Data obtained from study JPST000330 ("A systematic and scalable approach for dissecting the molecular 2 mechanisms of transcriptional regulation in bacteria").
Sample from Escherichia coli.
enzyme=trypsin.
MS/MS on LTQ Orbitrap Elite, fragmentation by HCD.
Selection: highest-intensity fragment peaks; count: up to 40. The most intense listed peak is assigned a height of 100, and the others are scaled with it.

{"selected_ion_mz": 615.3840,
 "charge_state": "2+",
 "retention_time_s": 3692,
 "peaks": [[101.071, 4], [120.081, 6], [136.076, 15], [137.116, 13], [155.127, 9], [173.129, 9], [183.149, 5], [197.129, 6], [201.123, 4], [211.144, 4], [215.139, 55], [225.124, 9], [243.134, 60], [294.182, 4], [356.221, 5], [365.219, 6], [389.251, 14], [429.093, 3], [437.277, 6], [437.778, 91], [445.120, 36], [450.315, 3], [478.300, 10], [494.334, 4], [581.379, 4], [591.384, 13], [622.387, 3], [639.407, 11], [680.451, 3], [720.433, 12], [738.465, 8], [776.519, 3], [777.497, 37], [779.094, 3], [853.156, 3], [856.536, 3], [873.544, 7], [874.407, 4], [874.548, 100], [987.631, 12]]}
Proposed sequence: ELLPPVALLEK(+8) [firm, 99%]
Mods: a heavy SILAC label on K11
Chemical formula: C52[13C]6H100N10[15N]2O16
Matched intensity: 79%
Backbone bonds with an ion: 7 of 10
Protein match: Phospho-2-dehydro-3-deoxyheptonate aldolase, Phe-sensitive (aroG, P0AB92)
Protein positions: 15-25
Organism: Escherichia coli
Explained peaks:
137.116 y1-H2O
155.127 y1
183.149 internal LP-CO
197.129 internal PV
211.144 internal LP
215.139 a2
225.124 b2-H2O
243.134 b2
294.182 internal PPV
356.221 b3
365.219 internal PPVA
389.251 y7++
437.778 y8++
478.300 internal PPVAL
494.334 internal PVALL
581.379 y5
591.384 internal PPVALL
680.451 y6
720.433 b7
777.497 y7
856.536 y8-H2O
874.548 y8
987.631 y9